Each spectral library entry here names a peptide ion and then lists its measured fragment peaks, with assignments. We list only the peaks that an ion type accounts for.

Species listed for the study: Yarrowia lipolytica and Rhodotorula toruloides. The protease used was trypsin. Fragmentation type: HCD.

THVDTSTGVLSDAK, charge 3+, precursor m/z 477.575
> 110.070: 7 "Imm-H"
> 129.101: 21 "y1-H2O"
> 130.086: 4 "y1-NH3"
> 147.112: 12 "y1"
> 157.096: 3 "internal GV"
> 211.117: 3 "a2"
> 215.102: 3 "internal VD"
> 218.149: 37 "y2"
> 239.113: 24 "b2"
> 267.150: 12 "y5++"
> 316.149: 11 "y3-NH3"
> 333.176: 9 "y3"
> 338.182: 18 "b3"
> 362.664: 3 "b7-H2O++"
> 391.177: 10 "b8-H2O++"
> 420.208: 52 "y4"
> 453.209: 14 "b4"
> 515.280: 5 "y5-H2O"
> 533.293: 100 "y5"
> 536.246: 13 "b5-H2O"
> 554.258: 18 "b5"
> 623.278: 21 "b6-H2O"
> 632.360: 20 "y6"
> 641.294: 8 "b6"
> 689.384: 45 "y7"
> 724.315: 4 "b7-H2O"
> 781.350: 19 "b8-H2O"
> 790.433: 10 "y8"
> 799.358: 36 "b8"
> 898.425: 14 "b9"
Confidence in the match: 0.99

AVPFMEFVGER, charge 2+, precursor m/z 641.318
> 120.080: 4 "Imm-F"
> 143.117: 9 "a2"
> 171.112: 3 "b2"
> 175.118: 5 "y1"
> 217.132: 15 "internal PF-CO"
> 245.127: 15 "internal PF"
> 268.166: 2 "b3"
> 361.183: 6 "y3"
> 376.168: 4 "internal PFM"
> 460.253: 3 "y4"
> 505.211: 4 "internal PFME"
> 556.265: 100 "y9++"
> 607.317: 9 "y5"
> 736.360: 11 "y6"
> 867.403: 35 "y7"
> 1014.467: 17 "y8"
> 1111.523: 25 "y9"
Confidence in the match: 0.99

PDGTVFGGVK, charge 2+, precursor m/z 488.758
> 120.080: 3 "Imm-F"
> 129.102: 14 "y1-H2O"
> 130.086: 8 "y1-NH3"
> 131.081: 7 "internal GT-CO"
> 147.112: 15 "y1"
> 159.076: 5 "internal GT"
> 173.128: 5 "internal TV-CO"
> 185.092: 33 "a2"
> 201.123: 5 "internal TV"
> 213.087: 23 "b2"
> 246.181: 8 "y2"
> 270.108: 10 "b3"
> 303.203: 6 "y3"
> 353.146: 9 "b4-H2O"
> 360.224: 16 "y4"
> 371.157: 7 "b4"
> 452.212: 4 "b5-H2O"
> 479.753: 14 "precursor-H2O++"
> 507.293: 32 "y5"
> 606.360: 15 "y6"
> 707.409: 9 "y7"
> 713.318: 4 "b8-H2O"
> 764.429: 64 "y8"
> 861.443: 8 "y9-H2O"
> 879.455: 100 "y9"
Confidence in the match: 0.99